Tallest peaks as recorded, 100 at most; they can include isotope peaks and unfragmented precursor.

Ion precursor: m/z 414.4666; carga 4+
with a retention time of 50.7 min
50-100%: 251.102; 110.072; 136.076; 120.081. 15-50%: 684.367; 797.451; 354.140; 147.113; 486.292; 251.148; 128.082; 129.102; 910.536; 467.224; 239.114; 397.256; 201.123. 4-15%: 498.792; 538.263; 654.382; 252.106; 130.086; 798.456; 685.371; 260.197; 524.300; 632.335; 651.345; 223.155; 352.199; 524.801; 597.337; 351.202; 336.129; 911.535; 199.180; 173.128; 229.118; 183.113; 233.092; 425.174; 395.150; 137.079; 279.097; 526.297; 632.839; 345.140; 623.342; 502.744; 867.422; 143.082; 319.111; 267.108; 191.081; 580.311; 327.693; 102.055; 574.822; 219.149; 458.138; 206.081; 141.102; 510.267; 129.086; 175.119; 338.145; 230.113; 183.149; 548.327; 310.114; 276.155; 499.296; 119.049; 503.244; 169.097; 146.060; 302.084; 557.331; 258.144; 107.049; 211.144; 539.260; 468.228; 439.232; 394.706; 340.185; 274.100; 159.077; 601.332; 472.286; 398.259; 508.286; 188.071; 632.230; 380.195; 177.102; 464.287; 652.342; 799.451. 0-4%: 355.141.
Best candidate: IDYDTHLLSAEHLK
Match probability: 99%
Also possible: none
Observed mass: 1653.837 Da; Residues whose order the peaks leave open: I1-D2
Fragment assignments: 147.11 y1, 260.20 y2, 397.26 y3, 526.30 y4, 597.34 y5, 684.37 y6, 797.45 y7, 910.54 y8, 524.30 y9^2, 574.82 y10^2, 632.34 y11^2, 229.12 b2, 129.10 y1-H2O, 130.09 y1-NH3, 508.29 y4-H2O, 580.31 y5-NH3, 201.12 a2, 336.13 DTH-H2O internal, 338.15 AEH internal, 352.20 THL internal, 354.14 DTH internal, 380.20 EHL internal, 467.22 DTHL internal, 102.06 immonium E, 110.07 immonium H, 136.08 immonium Y, 137.08 immonium Y 13C, 355.14 DTH internal 13C, 398.26 y3 13C, 468.23 DTHL internal 13C, 524.80 y9^2 13C, 632.84 y11^2 13C, 685.37 y6 13C, 798.46 y7 13C, 911.54 y8 13C

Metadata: The sample analysed here came from Drosophila melanogaster. The digestion used trypsin. Data were collected with HCD fragmentation on Q Exactive.